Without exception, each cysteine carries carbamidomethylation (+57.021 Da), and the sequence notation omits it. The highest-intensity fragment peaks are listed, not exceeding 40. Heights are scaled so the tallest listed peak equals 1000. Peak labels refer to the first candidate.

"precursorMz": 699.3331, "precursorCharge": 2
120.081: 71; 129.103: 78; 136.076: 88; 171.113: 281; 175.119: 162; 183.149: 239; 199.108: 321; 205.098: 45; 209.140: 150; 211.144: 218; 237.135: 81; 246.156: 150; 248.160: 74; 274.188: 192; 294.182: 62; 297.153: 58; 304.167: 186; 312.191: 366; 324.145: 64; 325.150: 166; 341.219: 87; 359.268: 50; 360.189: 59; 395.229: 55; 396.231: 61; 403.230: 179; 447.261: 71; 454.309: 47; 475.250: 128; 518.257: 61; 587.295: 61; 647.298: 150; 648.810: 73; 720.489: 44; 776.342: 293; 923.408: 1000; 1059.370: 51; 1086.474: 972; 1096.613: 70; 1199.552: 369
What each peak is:
  120.081 imm. F
  136.076 imm. Y
  171.113 a2
  175.119 y1
  183.149 internal PL-28
  199.108 b2
  211.144 internal PL
  274.188 y2
  294.182 b3-18
  312.191 b3
  403.230 y3
  447.261 a4
  475.250 b4
  518.257 y4
  647.298 y5
  648.810 y10^2+
  776.342 y6
  923.408 y7
  1086.474 y8
  1199.552 y9
Candidate sequences:
  TPLYFEEDEVR	confident
PTMs: none; Monoisotopic mass: 1396.6511 Da; Bond coverage: 10 of 10; Source protein: Actin-histidine N-methyltransferase (SETD3, Q86TU7); Protein positions: 185-195; Observed mass: 1396.652 Da; Order not shown by the fragments: none

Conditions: Organism(s): Homo sapiens. Precursor fragmentation: HCD.